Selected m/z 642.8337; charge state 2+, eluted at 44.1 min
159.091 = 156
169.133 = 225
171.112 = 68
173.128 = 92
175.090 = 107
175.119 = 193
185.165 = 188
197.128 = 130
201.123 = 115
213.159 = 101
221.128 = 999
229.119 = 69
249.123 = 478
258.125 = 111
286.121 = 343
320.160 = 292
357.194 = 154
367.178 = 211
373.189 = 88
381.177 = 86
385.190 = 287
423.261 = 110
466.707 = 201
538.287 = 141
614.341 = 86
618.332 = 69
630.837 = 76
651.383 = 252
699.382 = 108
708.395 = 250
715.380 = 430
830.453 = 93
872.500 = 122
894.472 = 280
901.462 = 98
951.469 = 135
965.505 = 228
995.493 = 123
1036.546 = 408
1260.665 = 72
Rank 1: TFAAWGIDYLK - near certain
Mods: none | Elemental formula: C63H89N13O16 | Intensity explained: 51% | Bond coverage: 6 of 10 | Observed mass: 1283.653 Da | Order not shown by the fragments: T1-F2, G6-I7, Y9-K11
Annotated peaks: 159.091 is imm W, 171.112 is internal GI, 201.123 is internal ID-28, 221.128 is a2, 229.119 is internal ID, 249.123 is b2, 258.125 is internal AW, 320.160 is b3, 357.194 is internal WGI, 373.189 is b4-18, 423.261 is y3, 538.287 is y4, 708.395 is y6, 894.472 is y7, 965.505 is y8, 1036.546 is y9

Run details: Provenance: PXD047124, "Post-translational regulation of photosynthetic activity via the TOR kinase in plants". Derived from Nicotiana benthamiana. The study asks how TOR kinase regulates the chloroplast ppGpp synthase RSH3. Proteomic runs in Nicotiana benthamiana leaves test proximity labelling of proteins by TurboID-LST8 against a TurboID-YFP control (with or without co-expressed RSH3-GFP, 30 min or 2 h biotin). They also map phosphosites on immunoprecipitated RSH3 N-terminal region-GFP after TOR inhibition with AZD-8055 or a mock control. Sample details: material: leaf; treatment: AZD-8055 (TOR inhibitor); dose: 10 µM. Digested with trypsin. MS instrument: Q Exactive | fragmentation: HCD.